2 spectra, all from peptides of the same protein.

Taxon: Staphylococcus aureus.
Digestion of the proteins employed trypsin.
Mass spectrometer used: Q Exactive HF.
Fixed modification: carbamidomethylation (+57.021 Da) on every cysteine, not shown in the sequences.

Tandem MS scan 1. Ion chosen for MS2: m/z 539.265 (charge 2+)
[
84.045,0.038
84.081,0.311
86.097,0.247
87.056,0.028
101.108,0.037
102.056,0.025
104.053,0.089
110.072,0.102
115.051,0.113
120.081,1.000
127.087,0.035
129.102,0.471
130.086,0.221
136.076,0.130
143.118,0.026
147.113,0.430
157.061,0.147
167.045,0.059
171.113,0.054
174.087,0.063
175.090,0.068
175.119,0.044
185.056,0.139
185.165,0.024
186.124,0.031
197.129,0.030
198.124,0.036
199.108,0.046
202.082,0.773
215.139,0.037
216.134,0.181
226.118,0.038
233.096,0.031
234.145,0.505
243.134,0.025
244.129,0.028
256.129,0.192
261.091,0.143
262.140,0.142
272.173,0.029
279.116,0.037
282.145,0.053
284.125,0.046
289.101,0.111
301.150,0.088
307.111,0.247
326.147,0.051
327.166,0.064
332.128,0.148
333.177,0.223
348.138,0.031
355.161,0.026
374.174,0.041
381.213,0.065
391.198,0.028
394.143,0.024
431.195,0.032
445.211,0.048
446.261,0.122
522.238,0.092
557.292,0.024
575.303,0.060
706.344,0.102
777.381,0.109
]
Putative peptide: SNVAMEIADK (firm, 99%)
Fragment annotation:
ion	m/z
b2	202.082
y1-H2O	129.102
y1	147.113
immonium K-NH3	84.081
immonium L/I	86.097
y3	333.177
y1-NH3	130.086
internal AME	332.128
y2	262.140
b2-NH3	185.056
y4	446.261
y7	777.381
y6	706.344
immonium M	104.053
b3	301.150
a2	174.087
y5	575.303
internal AMEI	445.211
b3-NH3	284.125
internal MEI	374.174
immonium E-H2O	84.045
immonium K	101.108
internal VAME	431.195
immonium N	87.056
y2-H2O	244.129
b4-NH3	355.161
immonium E	102.056
y5-H2O	557.292

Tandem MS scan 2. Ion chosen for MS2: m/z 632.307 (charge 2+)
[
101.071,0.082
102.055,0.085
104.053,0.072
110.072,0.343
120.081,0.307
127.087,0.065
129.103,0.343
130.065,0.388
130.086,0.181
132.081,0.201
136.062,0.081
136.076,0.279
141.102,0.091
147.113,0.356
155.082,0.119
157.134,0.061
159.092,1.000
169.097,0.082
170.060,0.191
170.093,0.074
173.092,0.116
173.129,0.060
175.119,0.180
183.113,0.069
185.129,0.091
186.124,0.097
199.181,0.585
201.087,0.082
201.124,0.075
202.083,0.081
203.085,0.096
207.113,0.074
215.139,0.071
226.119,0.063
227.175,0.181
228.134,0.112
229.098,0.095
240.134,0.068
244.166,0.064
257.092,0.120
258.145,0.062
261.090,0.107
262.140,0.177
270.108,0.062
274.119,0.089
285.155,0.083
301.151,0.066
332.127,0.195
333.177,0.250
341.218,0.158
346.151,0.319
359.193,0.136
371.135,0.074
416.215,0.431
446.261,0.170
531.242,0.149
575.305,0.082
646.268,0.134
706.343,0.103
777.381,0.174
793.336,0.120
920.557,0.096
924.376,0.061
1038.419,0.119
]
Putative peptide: WSNVAMEIADK (firm, 99%)
Fragment annotation:
ion	m/z
immonium W	159.092
y1	147.113
y1-H2O	129.103
y3	333.177
internal AME	332.127
y1-NH3	130.086
y2	262.140
y7	777.381
y4	446.261
y6	706.343
b2	274.119
immonium E	102.055
internal NVA	285.155
y5	575.305
b3-NH3	371.135
immonium M	104.053
internal SNV	301.151

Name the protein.
UPF0478 protein SAV1739 (SAV1739, Q99TC5).

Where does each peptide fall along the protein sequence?
WSNVAMEIADK (121-131), SNVAMEIADK (122-131).

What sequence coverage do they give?
11 of 163 amino acid residues (7%).